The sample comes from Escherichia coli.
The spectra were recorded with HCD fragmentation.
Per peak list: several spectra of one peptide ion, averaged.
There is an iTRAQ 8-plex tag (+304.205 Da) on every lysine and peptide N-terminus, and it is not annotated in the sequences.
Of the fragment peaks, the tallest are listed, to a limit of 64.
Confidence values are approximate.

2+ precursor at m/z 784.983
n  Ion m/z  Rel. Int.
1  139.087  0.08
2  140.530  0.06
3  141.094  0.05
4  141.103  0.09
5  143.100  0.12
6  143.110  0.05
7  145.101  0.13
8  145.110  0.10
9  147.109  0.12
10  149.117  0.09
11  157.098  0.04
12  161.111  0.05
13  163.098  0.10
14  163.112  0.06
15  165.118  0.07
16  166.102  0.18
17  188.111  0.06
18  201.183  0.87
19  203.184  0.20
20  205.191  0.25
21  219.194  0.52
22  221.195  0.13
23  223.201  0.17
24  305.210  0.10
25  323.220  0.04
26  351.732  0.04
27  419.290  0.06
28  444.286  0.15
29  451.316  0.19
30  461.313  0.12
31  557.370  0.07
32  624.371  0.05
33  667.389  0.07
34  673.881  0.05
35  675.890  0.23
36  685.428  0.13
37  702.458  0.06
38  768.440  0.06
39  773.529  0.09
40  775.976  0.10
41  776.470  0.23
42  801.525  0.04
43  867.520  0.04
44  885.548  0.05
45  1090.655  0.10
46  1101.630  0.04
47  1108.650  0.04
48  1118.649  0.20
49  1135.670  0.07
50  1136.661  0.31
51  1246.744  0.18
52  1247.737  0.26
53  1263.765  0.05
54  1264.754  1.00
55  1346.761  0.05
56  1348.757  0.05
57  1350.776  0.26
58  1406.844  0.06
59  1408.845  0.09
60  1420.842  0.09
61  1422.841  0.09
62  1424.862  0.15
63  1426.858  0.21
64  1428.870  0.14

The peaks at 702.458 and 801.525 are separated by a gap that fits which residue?
The gap comes to 99.067. The residue that fits is valine (V), residue mass 99.068.

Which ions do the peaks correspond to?
* 451.316 = y1
* 667.389 = y3
* 768.440 = y4
* 867.520 = y5
* 1108.650 = y7
* 461.313 = b1
* 702.458 = b3
* 801.525 = b4
* 1118.649 = b7
* 1090.655 = y7-H2O
* 557.370 = b2-NH3
* 685.428 = b3-NH3
* 885.548 = b5-NH3
* 1101.630 = b7-NH3
* 773.529 = a4
* 775.976 = p-H2O²⁺
* 776.470 = p-NH3²⁺
* 305.210 = intact tag

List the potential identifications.
RLQVTSEK - 0.99

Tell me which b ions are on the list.
b1, b3, b4 and b7.

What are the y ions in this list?
y1, y3, y4, y5 and y7.

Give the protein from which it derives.
DNA-binding transcriptional dual regulator CRP (crp, P0ACJ8), residues 124 to 131.

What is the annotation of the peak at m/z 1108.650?
The peak at m/z 1108.650 is y7: the last 7 residues (LQVTSEK), charge 1+.